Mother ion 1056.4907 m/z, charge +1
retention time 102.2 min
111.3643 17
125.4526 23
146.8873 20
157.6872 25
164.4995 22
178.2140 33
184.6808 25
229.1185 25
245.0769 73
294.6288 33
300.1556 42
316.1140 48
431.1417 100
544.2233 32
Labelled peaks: 431.14 is b4; 245.08 is b2; 316.11 is b3; 300.16 is internal-ADL; 544.22 is b5; 229.12 is internal-DL
Call: DEADLLFSF (confidence 95%)
Elemental formula: C49H69N9O17
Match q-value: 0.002
Protein match: Probable ATP-dependent RNA helicase DDX56 (DDX56, Q9NY93)
Location: 166-174
Neutral mass: 1055.483 Da

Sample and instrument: In terms of species, the sample is from Homo sapiens. Sample conditions: extract: HLA-I bound peptides (immunoprecipitation). Note that the peptides were measured with no protease digestion. Data were collected with HCD fragmentation on Orbitrap Fusion Lumos.